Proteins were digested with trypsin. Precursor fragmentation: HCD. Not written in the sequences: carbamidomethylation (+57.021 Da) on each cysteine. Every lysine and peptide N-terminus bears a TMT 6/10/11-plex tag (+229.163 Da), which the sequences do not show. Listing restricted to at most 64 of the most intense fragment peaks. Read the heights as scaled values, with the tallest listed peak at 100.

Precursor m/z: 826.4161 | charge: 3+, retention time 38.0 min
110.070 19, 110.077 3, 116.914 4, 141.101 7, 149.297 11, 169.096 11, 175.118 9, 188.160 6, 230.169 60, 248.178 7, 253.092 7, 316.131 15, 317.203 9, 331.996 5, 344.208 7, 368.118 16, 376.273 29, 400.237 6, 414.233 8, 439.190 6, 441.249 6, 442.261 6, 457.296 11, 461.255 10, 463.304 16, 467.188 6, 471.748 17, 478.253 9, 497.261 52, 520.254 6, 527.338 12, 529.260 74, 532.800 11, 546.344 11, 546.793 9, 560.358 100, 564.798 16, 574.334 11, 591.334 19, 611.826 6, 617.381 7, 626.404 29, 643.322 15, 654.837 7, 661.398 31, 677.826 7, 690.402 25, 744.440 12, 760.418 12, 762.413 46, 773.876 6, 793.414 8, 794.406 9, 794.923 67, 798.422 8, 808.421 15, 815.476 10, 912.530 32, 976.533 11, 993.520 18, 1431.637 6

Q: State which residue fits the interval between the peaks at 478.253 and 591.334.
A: The gap is 113.081, which matches leucine or isoleucine (L/I), residue mass 113.084.

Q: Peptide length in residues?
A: 18 residues.

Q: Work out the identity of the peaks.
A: 376.273: y1, 463.304: y2, 560.358: y3, 661.398: y4, 976.533: y7, 478.253: b2, 591.334: b3, 690.402: b4, 414.233: b5²⁺, 471.748: b6²⁺, 529.260: b7²⁺, 643.322: b9²⁺, 744.440: y5-CH4SO, 815.476: y6-CH4SO, 912.530: y7-CH4SO, 527.338: b3-CH4SO, 626.404: b4-CH4SO, 993.520: b7-CH4SO, 520.254: b7-H2O²⁺, 677.826: b10-H2O²⁺, 316.131: internal PAM[Oxidation], 368.118: internal HDD, 467.188: internal VHDD, 110.070: H immonium, 230.169: tag ion

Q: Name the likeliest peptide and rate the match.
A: TM[Oxidation]IVHDDVESEPAM[Oxidation]TPSK
ID confidence: confident, 99%